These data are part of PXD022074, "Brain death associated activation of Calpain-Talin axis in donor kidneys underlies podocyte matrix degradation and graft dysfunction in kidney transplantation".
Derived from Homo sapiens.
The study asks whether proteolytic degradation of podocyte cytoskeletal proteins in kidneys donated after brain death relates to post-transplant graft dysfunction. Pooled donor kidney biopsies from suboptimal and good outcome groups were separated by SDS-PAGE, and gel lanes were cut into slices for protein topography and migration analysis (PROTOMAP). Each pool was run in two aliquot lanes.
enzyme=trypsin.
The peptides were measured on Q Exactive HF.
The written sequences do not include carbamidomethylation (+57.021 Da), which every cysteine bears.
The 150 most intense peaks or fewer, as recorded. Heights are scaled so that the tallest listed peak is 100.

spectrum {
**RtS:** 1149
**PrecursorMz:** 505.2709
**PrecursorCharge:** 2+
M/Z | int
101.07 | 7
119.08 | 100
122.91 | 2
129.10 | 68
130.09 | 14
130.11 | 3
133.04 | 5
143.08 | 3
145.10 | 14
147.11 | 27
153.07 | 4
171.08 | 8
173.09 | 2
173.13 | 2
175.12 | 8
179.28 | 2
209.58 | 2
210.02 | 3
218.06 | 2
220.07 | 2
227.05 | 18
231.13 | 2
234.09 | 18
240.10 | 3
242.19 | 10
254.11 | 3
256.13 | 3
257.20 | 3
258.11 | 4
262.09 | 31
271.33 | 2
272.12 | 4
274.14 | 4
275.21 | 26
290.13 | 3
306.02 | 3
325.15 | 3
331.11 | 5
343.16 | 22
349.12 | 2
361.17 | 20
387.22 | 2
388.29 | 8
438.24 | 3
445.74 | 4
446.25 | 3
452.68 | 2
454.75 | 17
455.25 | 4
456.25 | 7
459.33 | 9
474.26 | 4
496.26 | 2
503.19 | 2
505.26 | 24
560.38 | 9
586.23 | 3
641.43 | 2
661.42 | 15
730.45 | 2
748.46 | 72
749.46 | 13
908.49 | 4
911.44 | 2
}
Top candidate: TCSTTALKK - very high
Elemental formula: C41H76N12O15S
Theoretical neutral mass: 1008.5274 Da
Precursor error: -0.1 ppm
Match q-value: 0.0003
Order not shown by the fragments: none
Annotated peaks:
748.46 → y7
129.10 → y1-H2O
262.09 → b2
147.11 → y1
275.21 → y2
361.17 → STTA internal
234.09 → a2
454.75 → y8 2+
661.42 → y6
145.10 → TA-CO internal
130.09 → y1-NH3
749.46 → y7 isotope
242.19 → LK internal
560.38 → y5
459.33 → y4
388.29 → y3
133.04 → immonium C(cam)
331.11 → b3-H2O
455.25 → y8 2+ isotope
445.74 → y8-H2O 2+
908.49 → y8
272.12 → STT-H2O internal
274.14 → TTA internal
257.20 → y2-H2O
256.13 → TTA-H2O internal
290.13 → STT internal
130.11 → y1-H2O isotope
730.45 → y7-H2O
387.22 → TTAL internal
496.26 → precursor-H2O 2+
349.12 → b3
173.09 → TA internal